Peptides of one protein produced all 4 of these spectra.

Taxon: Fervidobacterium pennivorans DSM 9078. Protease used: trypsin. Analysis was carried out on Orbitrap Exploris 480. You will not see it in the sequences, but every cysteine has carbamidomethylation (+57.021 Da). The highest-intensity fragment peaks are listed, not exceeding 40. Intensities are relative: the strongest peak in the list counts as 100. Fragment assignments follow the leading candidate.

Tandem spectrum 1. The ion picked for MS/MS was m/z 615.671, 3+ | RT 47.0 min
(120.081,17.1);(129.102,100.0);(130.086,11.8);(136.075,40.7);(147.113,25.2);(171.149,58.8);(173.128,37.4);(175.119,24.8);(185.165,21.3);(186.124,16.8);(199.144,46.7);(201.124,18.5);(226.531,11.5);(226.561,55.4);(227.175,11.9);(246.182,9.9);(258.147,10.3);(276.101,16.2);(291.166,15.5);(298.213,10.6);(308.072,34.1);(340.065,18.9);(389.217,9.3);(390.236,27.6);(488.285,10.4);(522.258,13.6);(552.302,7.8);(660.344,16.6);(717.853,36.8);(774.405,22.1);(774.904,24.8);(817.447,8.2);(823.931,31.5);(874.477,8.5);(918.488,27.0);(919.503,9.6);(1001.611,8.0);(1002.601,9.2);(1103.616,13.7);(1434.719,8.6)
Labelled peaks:
- 175.119: y1
- 389.217: y3
- 488.285: y4
- 817.447: y7
- 918.488: y8
- 1103.616: y10
- 552.302: y10(2+)
- 660.344: y12(2+)
- 1434.719: y13
- 717.853: y13(2+)
- 774.405: y14(2+)
- 823.931: y15(2+)
- 199.144: b2
- 298.213: b3
- 171.149: a2
- 774.904: y14(2+) iso1
Peptide candidates:
1. VVVIDSEGKTETVVVDR, 99%

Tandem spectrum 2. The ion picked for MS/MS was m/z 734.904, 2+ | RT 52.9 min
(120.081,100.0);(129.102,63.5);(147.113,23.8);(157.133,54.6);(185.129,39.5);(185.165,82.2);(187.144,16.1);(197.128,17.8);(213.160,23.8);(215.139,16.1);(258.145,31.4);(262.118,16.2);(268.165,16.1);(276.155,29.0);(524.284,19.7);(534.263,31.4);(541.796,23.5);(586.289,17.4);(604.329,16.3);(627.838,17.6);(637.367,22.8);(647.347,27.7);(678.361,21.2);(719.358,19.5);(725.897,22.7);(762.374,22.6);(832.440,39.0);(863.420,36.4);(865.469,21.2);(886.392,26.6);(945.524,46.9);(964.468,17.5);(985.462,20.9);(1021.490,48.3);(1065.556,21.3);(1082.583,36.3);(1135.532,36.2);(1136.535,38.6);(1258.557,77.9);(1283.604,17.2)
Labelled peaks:
- 147.113: y1
- 276.155: y2
- 604.329: y5
- 719.358: y6
- 832.440: y7
- 945.524: y8
- 1082.583: y9
- 541.796: y9(2+)
- 627.838: y11(2+)
- 678.361: y12(2+)
- 215.139: b2
- 524.284: b5
- 637.367: b6
- 865.469: b8
- 1065.556: b10
- 129.102: y1-18
- 258.145: y2-18
- 197.128: b2-18
- 268.165: b3-18
- 187.144: a2
- 725.897: precursor-18(2+)
Peptide candidates:
1. LTATHLLDEAKEK, 99%

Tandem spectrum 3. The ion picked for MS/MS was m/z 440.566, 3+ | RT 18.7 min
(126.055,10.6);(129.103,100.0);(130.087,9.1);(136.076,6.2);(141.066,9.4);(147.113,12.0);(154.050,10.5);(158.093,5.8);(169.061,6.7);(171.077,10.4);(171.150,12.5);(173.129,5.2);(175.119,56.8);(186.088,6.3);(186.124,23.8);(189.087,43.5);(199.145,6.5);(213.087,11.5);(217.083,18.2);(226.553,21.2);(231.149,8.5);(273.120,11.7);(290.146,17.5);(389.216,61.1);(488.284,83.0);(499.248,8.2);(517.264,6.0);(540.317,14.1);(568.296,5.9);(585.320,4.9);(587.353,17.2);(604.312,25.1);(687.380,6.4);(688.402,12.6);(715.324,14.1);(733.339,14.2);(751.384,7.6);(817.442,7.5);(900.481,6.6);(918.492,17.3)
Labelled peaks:
- 175.119: y1
- 290.146: y2
- 389.216: y3
- 488.284: y4
- 587.353: y5
- 688.402: y6
- 817.442: y7
- 918.492: y8
- 217.083: b2
- 733.339: b7
- 158.093: y1-17
- 273.120: y2-17
- 900.481: y8-18
- 715.324: b7-18
- 189.087: a2
- 171.150: int(VV-28)
- 186.124: int(GK)
- 199.145: int(VV)
Peptide candidates:
1. SEGKTETVVVDR, 99%

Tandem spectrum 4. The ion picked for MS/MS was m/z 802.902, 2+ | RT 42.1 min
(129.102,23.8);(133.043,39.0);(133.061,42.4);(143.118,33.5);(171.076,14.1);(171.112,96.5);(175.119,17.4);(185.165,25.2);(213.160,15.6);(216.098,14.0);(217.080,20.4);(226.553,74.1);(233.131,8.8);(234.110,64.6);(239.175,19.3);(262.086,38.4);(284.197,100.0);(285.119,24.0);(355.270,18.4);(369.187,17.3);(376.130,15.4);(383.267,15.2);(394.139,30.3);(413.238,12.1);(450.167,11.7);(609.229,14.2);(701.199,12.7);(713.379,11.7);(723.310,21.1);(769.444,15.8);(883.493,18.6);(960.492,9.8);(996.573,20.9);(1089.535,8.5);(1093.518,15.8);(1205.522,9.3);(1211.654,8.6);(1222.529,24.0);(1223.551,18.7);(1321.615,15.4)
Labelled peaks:
- 133.061: y1
- 234.110: y2
- 394.139: y3
- 609.229: y6
- 1222.529: y11
- 1321.615: y12
- 171.112: b2
- 284.197: b3
- 383.267: b4
- 769.444: b7
- 883.493: b8
- 996.573: b9
- 1211.654: b12
- 216.098: y2-18
- 217.080: y2-17
- 376.130: y3-18
- 1205.522: y11-17
- 143.118: a2
- 355.270: a4
- 185.165: int(LV-28)
- 213.160: int(LV)
- 262.086: int(TC)
- 413.238: int(ALVE)
- 133.043: imm. C(cam)
Peptide candidates:
1. VALVEKENLGGTCTN, 99%

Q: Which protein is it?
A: Dihydrolipoyl dehydrogenase (Ferpe_0825, H9UBP8).

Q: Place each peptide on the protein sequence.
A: VALVEKENLGGTCTN (28-42), LTATHLLDEAKEK (52-64), VVVIDSEGKTETVVVDR (244-260), SEGKTETVVVDR (249-260).

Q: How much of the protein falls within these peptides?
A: Of 455 residues, they cover 45 (10%).